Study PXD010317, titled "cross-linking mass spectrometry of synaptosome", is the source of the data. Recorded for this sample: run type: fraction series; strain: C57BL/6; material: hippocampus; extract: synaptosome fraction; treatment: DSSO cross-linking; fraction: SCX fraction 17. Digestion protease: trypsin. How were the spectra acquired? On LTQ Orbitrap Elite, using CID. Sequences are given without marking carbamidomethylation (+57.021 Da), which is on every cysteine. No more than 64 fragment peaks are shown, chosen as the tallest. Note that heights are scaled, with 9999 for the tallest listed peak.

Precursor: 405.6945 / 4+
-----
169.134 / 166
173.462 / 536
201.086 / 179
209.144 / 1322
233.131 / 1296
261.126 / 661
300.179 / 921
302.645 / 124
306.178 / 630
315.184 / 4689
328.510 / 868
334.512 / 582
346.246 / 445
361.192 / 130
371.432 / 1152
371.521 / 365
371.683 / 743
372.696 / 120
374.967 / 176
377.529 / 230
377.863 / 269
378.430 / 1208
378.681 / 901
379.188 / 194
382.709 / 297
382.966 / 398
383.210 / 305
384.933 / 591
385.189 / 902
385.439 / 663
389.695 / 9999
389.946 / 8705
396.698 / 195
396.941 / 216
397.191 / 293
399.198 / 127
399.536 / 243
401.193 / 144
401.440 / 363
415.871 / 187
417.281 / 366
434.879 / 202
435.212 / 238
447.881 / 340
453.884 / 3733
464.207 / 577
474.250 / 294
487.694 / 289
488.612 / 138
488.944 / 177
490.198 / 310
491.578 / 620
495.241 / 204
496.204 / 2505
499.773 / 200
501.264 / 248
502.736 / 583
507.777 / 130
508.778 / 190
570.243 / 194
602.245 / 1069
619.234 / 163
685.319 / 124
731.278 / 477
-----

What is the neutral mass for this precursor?
1618.749 Da, where the mass equals 4 times (m/z − 1.00728).

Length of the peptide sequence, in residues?
Peptide length = 15 residues.

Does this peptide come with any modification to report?
Yes. The peptide carries the following: oxidation on M1.

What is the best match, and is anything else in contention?
M(+15.99)LGGDEEKDPDAAKK
Conf.: almost certain, 99%

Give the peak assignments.
389.695,precursor-CH4SO++++
389.946,precursor-CH4SO++++ isotope
315.184,y6++
453.884,y13+++
496.204,b9++
209.144,y4++
233.131,a2
602.245,b11++
261.126,b2
306.178,y6-H2O++
491.578,y14+++
334.512,y9+++
346.246,y3
417.281,y4
401.440,precursor-NH3++++
490.198,b5
487.694,b9-NH3++
377.863,y10+++ isotope
501.264,y9++
435.212,y12+++ isotope
377.529,y10+++
434.879,y12+++
415.871,y11+++
619.234,b6
401.193,precursor-H2O++++
372.696,y7++

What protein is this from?
Complexin-1 (Cplx1, P63040), residues 19 to 33.

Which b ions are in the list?
b2, b5, b6, b9 and b11.

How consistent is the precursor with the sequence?
The m/z calculates to 405.6950, so the error is -1.2 ppm.

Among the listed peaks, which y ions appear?
y3, y4, y6, y7, y9, y10, y11, y12, y13 and y14.